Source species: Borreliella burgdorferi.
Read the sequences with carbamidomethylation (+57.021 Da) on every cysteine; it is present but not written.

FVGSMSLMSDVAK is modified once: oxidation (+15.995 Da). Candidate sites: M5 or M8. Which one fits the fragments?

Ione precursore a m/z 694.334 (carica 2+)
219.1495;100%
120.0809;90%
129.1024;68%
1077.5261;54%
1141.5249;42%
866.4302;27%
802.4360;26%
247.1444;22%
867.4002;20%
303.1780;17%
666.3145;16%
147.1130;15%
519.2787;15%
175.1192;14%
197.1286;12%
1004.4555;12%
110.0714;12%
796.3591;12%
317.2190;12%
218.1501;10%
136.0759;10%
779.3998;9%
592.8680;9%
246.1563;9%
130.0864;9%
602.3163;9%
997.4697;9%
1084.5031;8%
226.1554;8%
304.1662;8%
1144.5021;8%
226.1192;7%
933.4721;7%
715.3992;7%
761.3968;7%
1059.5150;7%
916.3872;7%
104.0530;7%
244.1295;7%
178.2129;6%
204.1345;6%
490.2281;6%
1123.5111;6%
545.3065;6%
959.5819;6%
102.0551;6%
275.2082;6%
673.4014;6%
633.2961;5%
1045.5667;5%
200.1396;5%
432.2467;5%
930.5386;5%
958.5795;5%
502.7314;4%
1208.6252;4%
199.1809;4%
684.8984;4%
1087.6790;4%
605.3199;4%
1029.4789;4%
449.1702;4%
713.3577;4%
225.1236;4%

The peptide is FVGSMSLM(+15.99)SDVAK; the site is M8. Putting the modification on M8 matches y6 at 666.3145, y7 at 779.3998 and y8 at 866.4302; putting it on M5 does not.

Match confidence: 0.99
Marked peaks:
ion	m/z
imm. M	104.05
imm. F	120.08
y1-H2O	129.10
y1-NH3	130.09
y1	147.11
y2-H2O	200.14
y2	218.15
a2	219.15
int. VGS-H2O	226.12
int. VGS	244.13
b2	247.14
b3	304.17
y3	317.22
y4	432.25
int. M(+15.99)SDV	449.17
y5	519.28
y6-CH4SO	602.32
y6	666.31
y7-CH4SO	715.40
y7	779.40
y8-CH4SO	802.44
y8	866.43
y9-CH4SO	933.47
y9	997.47
y11-CH4SO	1077.53
y10	1084.50
y11-H2O	1123.51
y11	1141.52